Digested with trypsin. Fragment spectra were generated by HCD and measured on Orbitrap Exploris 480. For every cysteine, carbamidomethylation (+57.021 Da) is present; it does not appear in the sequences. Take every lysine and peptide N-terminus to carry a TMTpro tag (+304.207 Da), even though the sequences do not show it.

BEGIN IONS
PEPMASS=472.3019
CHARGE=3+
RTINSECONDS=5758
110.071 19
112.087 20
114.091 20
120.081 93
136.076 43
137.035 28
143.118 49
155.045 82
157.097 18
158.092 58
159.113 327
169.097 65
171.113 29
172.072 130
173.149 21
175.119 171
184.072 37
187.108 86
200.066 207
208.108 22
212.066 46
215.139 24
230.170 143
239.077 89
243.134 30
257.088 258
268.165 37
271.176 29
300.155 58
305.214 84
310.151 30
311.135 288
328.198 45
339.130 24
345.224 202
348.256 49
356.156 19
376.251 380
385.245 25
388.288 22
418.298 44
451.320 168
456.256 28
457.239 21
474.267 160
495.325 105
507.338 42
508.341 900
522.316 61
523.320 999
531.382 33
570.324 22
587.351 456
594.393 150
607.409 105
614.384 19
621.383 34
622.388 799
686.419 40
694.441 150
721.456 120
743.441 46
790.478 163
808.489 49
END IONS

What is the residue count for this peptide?
It contains 8 residues.

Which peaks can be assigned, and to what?
120.081 = imm. F, 157.097 = int VG, 159.113 = int VS-CO, 169.097 = int VS-H2O, 187.108 = int VS, 305.214 = tag ion, 348.256 = a1, 376.251 = b1, 385.245 = int VVSV, 451.320 = y1, 495.325 = a2, 508.341 = y2, 523.320 = b2, 594.393 = a3, 607.409 = y3, 622.388 = b3, 694.441 = y4, 721.456 = b4, 790.478 = b5-H2O, 808.489 = b5

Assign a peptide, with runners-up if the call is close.
AFVVSVGK
Confidence in the match: confident

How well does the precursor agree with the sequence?
The m/z calculates to 472.3020, so the error is -0.1 ppm.